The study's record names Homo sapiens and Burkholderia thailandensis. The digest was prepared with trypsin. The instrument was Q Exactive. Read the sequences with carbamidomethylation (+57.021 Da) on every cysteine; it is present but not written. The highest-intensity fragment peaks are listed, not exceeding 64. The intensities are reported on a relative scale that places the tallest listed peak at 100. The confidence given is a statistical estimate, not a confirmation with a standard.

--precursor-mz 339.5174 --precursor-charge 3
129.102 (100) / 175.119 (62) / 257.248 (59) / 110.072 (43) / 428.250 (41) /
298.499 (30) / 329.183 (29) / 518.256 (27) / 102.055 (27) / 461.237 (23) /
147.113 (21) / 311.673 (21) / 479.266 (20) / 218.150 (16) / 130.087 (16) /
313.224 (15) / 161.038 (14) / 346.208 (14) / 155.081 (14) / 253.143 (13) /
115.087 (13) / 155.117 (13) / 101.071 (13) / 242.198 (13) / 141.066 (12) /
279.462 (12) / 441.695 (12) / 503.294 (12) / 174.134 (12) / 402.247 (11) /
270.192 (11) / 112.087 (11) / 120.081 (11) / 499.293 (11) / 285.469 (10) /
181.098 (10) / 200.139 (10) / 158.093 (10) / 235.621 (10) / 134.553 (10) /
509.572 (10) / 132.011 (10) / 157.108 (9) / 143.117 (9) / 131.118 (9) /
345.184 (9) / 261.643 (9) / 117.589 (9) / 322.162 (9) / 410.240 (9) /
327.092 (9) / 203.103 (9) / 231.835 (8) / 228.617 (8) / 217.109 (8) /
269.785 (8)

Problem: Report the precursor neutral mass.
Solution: In daltons, 1015.530, from (m/z − 1.00728) × 3.

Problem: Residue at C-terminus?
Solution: Lysine (K)

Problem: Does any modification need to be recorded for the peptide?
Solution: No modification to report.

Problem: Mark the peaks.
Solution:
y1	147.113
y2	218.150
y3	346.208
y4	461.237
y5	518.256
b2	200.139
b3	313.224
b4	428.250
b5	499.293
y1-H2O	129.102
y1-NH3	130.087
y3-NH3	329.183
b4-H2O	410.240
immonium Q	101.071

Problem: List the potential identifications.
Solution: KAIDAGDQAK
How sure: 0.99